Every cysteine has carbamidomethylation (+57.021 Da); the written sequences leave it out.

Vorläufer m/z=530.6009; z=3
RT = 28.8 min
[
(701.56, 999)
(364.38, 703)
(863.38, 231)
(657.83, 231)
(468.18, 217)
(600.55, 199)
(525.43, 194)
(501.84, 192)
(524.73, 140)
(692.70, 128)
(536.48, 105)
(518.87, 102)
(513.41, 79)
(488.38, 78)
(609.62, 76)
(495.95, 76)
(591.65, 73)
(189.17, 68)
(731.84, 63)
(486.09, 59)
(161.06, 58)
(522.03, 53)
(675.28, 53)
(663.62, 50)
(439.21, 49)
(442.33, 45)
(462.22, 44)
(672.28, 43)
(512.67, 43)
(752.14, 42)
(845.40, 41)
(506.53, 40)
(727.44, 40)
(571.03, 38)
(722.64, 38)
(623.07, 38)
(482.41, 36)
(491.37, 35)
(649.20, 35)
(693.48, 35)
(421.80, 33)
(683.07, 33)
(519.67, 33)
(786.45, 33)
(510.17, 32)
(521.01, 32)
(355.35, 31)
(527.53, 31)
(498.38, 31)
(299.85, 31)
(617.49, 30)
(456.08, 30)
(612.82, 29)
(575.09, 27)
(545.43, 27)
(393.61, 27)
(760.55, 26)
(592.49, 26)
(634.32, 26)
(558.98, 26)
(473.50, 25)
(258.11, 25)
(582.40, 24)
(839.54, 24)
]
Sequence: STSDQTKDERPIGR
Estimated probability: 99%
Close rivals: none close
Matched intensity: 60%
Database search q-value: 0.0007
Peak annotations:
| m/z | ion |
|---|---|
| 161.06 | a2 |
| 189.17 | b2 |
| 364.38 | y6++ |
| 442.33 | y4 |
| 468.18 | y12+++ |
| 501.84 | y13+++ |
| 524.73 | precursor-H2O+++ |
| 536.48 | y9++ |
| 600.55 | y10++ |
| 657.83 | y11++ |
| 692.70 | y12-H2O++ or y12-NH3++ |
| 701.56 | y12++ |
| 727.44 | y6 |
| 863.38 | b8 |

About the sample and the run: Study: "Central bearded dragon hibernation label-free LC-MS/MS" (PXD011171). Source organism: Pogona vitticeps. Proteolytic enzyme: trypsin. Instrument | Orbitrap Fusion Lumos. Expect fragment mass errors of up to 0.5 m/z.